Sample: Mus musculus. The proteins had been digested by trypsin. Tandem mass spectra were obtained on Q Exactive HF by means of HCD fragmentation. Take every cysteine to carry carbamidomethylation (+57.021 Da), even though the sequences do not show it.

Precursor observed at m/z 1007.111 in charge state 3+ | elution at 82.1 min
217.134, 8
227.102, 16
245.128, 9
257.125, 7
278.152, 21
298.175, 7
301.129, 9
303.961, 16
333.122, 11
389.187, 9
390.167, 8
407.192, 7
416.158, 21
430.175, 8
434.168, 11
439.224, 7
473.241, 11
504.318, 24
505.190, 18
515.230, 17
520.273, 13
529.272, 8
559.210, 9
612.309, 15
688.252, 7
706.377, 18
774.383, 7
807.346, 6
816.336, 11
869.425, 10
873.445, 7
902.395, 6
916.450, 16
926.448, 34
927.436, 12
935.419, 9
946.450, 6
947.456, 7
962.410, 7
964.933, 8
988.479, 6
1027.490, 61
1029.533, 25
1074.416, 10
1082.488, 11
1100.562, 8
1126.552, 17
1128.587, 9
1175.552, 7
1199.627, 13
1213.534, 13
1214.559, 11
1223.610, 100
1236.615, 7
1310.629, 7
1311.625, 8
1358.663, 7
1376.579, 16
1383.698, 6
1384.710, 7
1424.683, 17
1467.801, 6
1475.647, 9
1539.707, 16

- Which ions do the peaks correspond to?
  278.152 (y2 +MK); 407.192 (y3 +E); 520.273 (y4 +L); 869.425 (y6 +YW); 926.448 (y7 +G); 1027.490 (y8 +T); 1126.552 (y9 +V); 1223.610 (y10 +P); 612.309 (y10²⁺); 1310.629 (y11 +S); 1424.683 (y13 +GG); 1539.707 (y14 +D); 964.933 (y17²⁺ +PEY); 333.122 (b3 +NSM); 434.168 (b4 +T); 962.410 (b8); 389.187 (y3-H2O); 390.167 (y3-NH3); 416.158 (b4-H2O); 515.230 (b5-H2O); 816.336 (b7-NH3); 1074.416 (b9-NH3); 227.102 (internal EP); 298.175 (internal PVT); 301.129 (internal NW); 505.190 (internal PEYD); 559.210 (internal NWEE); 1311.625 (y11 isotope)

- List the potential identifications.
  NSMTVNWEEPEYDGGSPVTGYWLEMK
Certainty: 0.99